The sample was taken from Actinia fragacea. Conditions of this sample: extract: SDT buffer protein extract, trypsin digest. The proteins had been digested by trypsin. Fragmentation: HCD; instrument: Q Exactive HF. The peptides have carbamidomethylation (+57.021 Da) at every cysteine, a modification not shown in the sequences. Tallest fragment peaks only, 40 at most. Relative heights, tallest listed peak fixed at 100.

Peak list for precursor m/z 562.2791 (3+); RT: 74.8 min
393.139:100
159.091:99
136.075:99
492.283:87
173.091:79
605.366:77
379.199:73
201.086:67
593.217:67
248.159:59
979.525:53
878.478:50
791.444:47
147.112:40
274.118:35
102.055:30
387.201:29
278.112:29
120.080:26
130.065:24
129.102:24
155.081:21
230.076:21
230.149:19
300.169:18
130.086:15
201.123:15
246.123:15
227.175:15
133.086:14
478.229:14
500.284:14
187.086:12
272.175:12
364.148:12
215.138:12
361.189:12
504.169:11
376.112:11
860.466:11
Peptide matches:
1. AEYNDITSWLLMTK, probability 99%
Mods: none
Formula: C76H117N17O24S
Error: -1.4 ppm
Neutral mass: 1683.815 Da
Specificity: one end was not made by the enzyme
Order not fixed by the main ion series: A1-E2, N4-D5
Annotation:
102.06 E immonium
129.10 y1-H2O
130.09 y1-NH3
136.08 Y immonium
147.11 y1
159.09 W immonium
173.09 a2
201.09 b2
215.14 internal IT
227.18 internal LL
230.08 internal ND
230.15 y2-H2O
246.12 internal SW-CO
248.16 y2
272.18 internal WL-CO
274.12 internal SW
278.11 internal YN
300.17 internal WL
361.19 y3-H2O
364.15 b3
379.20 y3
387.20 internal SWL
393.14 internal YND
492.28 y4
500.28 internal SWLL
593.22 b5
605.37 y5
791.44 y6
860.47 y7-H2O
878.48 y7
979.53 y8